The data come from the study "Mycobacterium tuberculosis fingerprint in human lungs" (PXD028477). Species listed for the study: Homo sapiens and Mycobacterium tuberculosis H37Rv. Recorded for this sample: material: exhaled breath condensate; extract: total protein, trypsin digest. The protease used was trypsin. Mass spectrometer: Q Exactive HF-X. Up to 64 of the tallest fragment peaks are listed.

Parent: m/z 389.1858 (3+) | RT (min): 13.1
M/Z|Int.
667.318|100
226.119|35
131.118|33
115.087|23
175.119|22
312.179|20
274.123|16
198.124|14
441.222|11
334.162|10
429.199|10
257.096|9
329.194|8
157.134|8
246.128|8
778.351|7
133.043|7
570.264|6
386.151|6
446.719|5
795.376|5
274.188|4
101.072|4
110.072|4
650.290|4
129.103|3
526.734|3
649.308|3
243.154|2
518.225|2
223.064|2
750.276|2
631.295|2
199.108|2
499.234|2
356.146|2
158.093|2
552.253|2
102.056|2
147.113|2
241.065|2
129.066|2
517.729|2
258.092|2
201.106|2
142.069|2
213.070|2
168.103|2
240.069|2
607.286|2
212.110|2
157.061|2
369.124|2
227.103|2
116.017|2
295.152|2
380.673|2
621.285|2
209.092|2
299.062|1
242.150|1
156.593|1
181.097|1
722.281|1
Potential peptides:
1) IC[Carbamidomethyl]PQPEEHR (prob. 99%)
Mods: carbamidomethylation on C2; Share of listed intensity explained: 69%; Bonds covered: 8 of 8; Protein's organism: Bos taurus
Marked peaks:
* 101.072 = Imm-Q
* 102.056 = Imm-E
* 110.072 = Imm-H
* 133.043 = Imm-C(cam)
* 156.593 = y2²⁺
* 158.093 = y1-NH3
* 175.119 = y1
* 198.124 = PQ-CO internal
* 199.108 = PE-CO internal
* 209.092 = PE-H2O internal
* 212.110 = y3-H2O²⁺
* 226.119 = PQ internal
* 227.103 = PE internal
* 246.128 = a2
* 258.092 = C[Carbamidomethyl]P internal
* 274.123 = b2
* 295.152 = y2-NH3
* 312.179 = y2
* 334.162 = y5²⁺
* 356.146 = PEE internal
* 386.151 = C[Carbamidomethyl]PQ internal
* 441.222 = y3
* 446.719 = y7²⁺
* 499.234 = b4
* 517.729 = y8-H2O²⁺
* 518.225 = y8-NH3²⁺
* 526.734 = y8²⁺
* 552.253 = y4-H2O
* 570.264 = y4
* 649.308 = y5-H2O
* 650.290 = y5-NH3
* 667.318 = y5
* 778.351 = y6-NH3
* 795.376 = y6